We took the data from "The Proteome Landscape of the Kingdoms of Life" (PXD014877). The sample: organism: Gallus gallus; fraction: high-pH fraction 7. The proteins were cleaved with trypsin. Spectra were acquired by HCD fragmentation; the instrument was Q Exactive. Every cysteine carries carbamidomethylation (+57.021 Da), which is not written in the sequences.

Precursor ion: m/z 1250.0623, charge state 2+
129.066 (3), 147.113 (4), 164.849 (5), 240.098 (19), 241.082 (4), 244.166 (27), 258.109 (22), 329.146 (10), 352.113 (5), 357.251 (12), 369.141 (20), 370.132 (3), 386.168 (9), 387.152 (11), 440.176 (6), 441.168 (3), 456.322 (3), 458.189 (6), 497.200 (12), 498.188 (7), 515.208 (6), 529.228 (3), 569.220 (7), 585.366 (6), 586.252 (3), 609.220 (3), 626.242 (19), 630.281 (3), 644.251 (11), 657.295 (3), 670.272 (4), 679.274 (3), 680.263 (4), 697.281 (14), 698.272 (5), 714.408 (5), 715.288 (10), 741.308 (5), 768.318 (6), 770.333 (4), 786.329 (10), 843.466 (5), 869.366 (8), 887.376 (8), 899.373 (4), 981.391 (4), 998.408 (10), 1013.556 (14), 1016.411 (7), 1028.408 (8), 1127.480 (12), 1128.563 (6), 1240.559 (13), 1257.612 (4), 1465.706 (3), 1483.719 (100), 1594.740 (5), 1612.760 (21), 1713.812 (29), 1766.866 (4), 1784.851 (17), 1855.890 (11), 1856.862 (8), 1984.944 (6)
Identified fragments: {"147.11": "y1", "244.17": "y2", "357.25": "y3", "456.32": "y4", "585.37": "y5", "714.41": "y6", "1013.56": "y9", "1257.61": "y11", "1483.72": "y13", "1612.76": "y14", "1713.81": "y15", "1784.85": "y16", "1855.89": "y17", "1984.94": "y18", "258.11": "b2", "387.15": "b3", "515.21": "b4", "644.25": "b5", "715.29": "b6", "786.33": "b7", "887.38": "b8", "1016.41": "b9", "1465.71": "y13-H2O", "1594.74": "y14-H2O", "240.10": "b2-H2O", "241.08": "b2-NH3", "369.14": "b3-H2O", "370.13": "b3-NH3", "497.20": "b4-H2O", "498.19": "b4-NH3", "626.24": "b5-H2O", "697.28": "b6-H2O", "698.27": "b6-NH3", "768.32": "b7-H2O", "869.37": "b8-H2O", "998.41": "b9-H2O", "329.15": "int(QEA)", "386.17": "int(QEQ)", "458.19": "int(EQEA)"}
Sequence: EQEQEAATEPEEN[Deamidated]GLEEEVLPK
Probability correct: 0.99
Mods: deamidation on N13; Calculated mass: 2498.1184 Da; Mass error: -3.3 ppm; Intensity explained: 79%; Bond coverage: 16 of 21; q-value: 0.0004; Precursor neutral mass: 2498.110 Da; Residues the ladder does not order: E1-Q2, P10-E11, E12-N13, G14-E16